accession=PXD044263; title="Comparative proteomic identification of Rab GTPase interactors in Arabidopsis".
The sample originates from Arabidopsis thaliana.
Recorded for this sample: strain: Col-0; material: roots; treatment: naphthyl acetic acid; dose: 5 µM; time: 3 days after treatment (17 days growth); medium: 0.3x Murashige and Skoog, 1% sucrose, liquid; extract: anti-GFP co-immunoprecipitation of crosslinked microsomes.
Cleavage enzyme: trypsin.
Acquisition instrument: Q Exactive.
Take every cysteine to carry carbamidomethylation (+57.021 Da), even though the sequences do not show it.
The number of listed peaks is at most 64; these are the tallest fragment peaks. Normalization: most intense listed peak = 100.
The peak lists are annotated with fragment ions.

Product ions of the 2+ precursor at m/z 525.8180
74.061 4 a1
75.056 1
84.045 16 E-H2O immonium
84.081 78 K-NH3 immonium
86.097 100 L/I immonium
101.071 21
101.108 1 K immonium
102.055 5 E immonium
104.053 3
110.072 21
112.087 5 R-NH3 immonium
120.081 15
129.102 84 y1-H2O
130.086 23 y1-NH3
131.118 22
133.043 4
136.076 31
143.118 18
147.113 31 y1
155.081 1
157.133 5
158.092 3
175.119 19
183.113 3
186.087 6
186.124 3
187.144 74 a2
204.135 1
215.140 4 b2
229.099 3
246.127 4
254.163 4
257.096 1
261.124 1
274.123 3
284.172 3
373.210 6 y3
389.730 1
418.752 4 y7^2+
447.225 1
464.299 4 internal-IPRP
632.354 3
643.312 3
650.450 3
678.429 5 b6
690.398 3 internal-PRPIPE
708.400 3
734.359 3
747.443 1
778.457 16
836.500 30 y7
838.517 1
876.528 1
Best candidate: TIPRPIPEK
Reliability: strong
Mods: none | Chemical formula: C48H83N13O13 | Monoisotopic mass: 1049.6233 Da | Error: -1.8 ppm | Explained intensity: 67% | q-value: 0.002 | Measured neutral mass: 1049.621 Da